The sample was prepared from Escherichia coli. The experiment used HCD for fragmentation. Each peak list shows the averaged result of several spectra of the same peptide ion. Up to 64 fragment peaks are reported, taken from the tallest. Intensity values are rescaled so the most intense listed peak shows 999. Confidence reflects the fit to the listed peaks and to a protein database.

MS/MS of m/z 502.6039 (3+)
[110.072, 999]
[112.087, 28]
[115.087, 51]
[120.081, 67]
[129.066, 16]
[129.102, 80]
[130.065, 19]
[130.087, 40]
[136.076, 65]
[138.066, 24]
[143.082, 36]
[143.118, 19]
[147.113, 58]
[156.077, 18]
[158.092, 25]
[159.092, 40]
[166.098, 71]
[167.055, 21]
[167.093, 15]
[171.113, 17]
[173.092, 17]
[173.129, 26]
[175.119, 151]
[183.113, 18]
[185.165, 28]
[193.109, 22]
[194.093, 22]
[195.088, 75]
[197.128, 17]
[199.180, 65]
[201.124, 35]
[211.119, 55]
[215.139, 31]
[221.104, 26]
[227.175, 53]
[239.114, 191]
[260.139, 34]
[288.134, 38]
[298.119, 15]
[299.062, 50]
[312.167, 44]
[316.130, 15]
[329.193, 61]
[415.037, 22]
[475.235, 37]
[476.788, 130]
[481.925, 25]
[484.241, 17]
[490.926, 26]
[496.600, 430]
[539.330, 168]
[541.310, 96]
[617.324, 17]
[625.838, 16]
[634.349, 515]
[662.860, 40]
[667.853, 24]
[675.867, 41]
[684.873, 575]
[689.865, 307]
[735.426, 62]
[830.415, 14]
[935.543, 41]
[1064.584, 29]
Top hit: HTWESIGRPLPGR (99%)
Matched intensity: 74%
Backbone bonds with an ion: 7 of 12
From protein: Dihydrofolate reductase (folA, P0ABQ4)
Protein's organism: Escherichia coli
Residues whose order the peaks leave open: S5-R8, P9-L10, P11-G12
Fragment matches: imm H 110.072; imm R-NH3 112.087; int. IG-CO 143.118; y1-NH3 158.092; imm W 159.092; int. IG 171.113; int. SI-CO 173.129; y1 175.119; int. SI-H2O 183.113; int. SI 201.124; a2 211.119; b2-H2O 221.104; b2 239.114; int. TW-CO 260.139; int. TW 288.134; int. WE-H2O 298.119; y3-NH3 312.167; int. WE 316.130; y3 329.193; b8-H2O++ 475.235; y9++ 476.788; b8++ 484.241; precursor-H2O+++ 496.600; y5 539.330; y10++ 541.310; y11-NH3++ 625.838; y11++ 634.349; y12-H2O++ 675.867; y12++ 684.873; y7-NH3 735.426; y9-NH3 935.543; y10-NH3 1064.584